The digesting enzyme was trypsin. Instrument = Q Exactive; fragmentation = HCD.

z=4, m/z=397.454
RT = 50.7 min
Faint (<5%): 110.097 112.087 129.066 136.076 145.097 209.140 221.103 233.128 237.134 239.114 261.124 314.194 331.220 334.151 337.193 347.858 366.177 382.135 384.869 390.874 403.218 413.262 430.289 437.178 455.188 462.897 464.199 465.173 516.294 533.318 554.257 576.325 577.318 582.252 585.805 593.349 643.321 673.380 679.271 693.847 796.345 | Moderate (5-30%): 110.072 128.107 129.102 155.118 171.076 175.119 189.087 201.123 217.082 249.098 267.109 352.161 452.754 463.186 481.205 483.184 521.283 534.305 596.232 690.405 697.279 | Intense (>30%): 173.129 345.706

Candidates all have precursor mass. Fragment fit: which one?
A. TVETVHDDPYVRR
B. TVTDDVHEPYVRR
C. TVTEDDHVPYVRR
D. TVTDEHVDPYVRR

It's D: TVTDEHVDPYVRR. Matched b and y fragment ions: 10 for A, 12 for B, 12 for C and 16 for D.

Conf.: 99%
Peaks accounted for:
imm H: 110.07
imm R-NH3: 112.09
imm Y: 136.08
a2: 173.13
y1: 175.12
int. TD-CO: 189.09
b2: 201.12
int. HV-CO: 209.14
int. TD: 217.08
int. PY-CO: 233.13
int. HV: 237.13
int. EH-CO: 239.11
int. EH-H2O: 249.10
int. PY: 261.12
int. EH: 267.11
y2-NH3: 314.19
y2: 331.22
y5-NH3²⁺: 337.19
y5²⁺: 345.71
y8³⁺: 347.86
int. HVD: 352.16
int. EHV: 366.18
int. DEH: 382.14
y9³⁺: 390.87
y6²⁺: 403.22
y3-NH3: 413.26
y3: 430.29
y7²⁺: 452.75
y11³⁺: 462.90
int. DEHV: 481.21
int. TDEH: 483.18
int. PYVR: 516.29
y8²⁺: 521.28
y4-NH3: 576.33
y9²⁺: 585.81
y4: 593.35
y10²⁺: 643.32
y5-NH3: 673.38
y5: 690.41
y11²⁺: 693.85